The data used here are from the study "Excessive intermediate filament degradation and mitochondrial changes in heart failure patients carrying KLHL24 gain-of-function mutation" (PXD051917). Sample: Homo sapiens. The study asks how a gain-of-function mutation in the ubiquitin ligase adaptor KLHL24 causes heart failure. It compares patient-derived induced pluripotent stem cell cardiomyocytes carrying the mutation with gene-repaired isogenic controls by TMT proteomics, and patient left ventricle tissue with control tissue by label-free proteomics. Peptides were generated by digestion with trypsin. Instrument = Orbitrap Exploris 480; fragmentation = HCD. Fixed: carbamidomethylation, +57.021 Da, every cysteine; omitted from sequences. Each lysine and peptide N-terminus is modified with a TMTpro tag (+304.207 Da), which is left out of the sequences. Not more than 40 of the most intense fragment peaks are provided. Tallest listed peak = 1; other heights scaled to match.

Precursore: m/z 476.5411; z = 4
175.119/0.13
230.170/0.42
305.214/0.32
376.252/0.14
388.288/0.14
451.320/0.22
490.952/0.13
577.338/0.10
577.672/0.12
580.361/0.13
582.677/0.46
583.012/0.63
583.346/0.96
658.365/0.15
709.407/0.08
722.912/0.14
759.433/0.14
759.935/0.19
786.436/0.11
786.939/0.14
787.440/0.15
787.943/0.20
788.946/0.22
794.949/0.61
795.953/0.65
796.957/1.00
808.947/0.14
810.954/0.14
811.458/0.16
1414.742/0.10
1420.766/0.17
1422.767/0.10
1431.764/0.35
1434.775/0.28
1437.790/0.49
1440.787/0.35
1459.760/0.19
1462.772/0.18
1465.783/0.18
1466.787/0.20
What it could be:
1) ARTEKEEK: 90%
Modified residues: only the fixed ones
Formula: C64[13C]21H146N16[15N]6O25
Error: -0.2 ppm
Intensity explained: 8%
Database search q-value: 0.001
Source protein: Protein LSM12 (LSM12, Q3MHD2)
Protein positions: 91-98
Organism: Homo sapiens
Neutral mass: 1902.135 Da
Order not shown by the fragments: R2-K5
Peak labels:
whole tag 305.214
b1 376.252
y1 451.320
y2 580.361
y3 709.407